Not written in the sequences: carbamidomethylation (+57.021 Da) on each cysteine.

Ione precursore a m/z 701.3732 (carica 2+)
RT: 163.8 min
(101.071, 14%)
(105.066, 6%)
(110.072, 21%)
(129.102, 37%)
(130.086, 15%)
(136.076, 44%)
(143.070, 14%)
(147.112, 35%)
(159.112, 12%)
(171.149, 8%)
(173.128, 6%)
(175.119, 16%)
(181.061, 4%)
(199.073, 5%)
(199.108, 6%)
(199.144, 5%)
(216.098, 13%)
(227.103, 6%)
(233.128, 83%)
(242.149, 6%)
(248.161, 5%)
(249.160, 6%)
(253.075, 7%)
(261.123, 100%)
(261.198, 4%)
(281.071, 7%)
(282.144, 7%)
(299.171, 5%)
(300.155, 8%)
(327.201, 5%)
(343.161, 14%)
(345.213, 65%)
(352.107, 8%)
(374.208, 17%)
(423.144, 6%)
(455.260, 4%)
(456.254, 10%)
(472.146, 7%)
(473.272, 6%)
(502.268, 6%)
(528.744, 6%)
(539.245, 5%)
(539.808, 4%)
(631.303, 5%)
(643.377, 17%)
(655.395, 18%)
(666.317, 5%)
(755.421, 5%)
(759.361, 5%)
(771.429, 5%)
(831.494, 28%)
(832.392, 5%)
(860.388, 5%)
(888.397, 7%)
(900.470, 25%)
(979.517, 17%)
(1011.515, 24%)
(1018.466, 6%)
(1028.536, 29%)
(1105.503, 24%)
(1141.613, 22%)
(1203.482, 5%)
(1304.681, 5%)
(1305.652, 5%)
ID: PYIQEQGLQPTK - 99%
Chemical formula: C63H100N16O20
Calculated mass: 1400.7300 Da
Bonds covered: 10 of 11
From protein: Dynein axonemal heavy chain 1 (DNAH1, Q9P2D7)
Protein's organism: Homo sapiens
Stretches of unproven order: G7-L8
Peaks accounted for: 261.123 = b2; 233.128 = a2; 345.213 = y3; 136.076 = immonium Y; 129.102 = y1-H2O; 147.112 = y1; 1028.536 = y9; 900.470 = y8; 1011.515 = y9-NH3; 1141.613 = y10; 643.377 = y6; 374.208 = b3; 130.086 = y1-NH3; 101.071 = immonium Q; 502.268 = b4; 473.272 = y4; 242.149 = IQ internal; 199.108 = PT internal; 327.201 = y3-H2O; 248.161 = y2; 631.303 = b5; 1304.681 = y11; 299.171 = QGL internal; 759.361 = b6; 771.429 = y7; 455.260 = y4-H2O

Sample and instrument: Source organism: Homo sapiens. Sample conditions: material: ejaculated spermatozoa. Digestion of the proteins employed trypsin. The peptide ions were fragmented by HCD.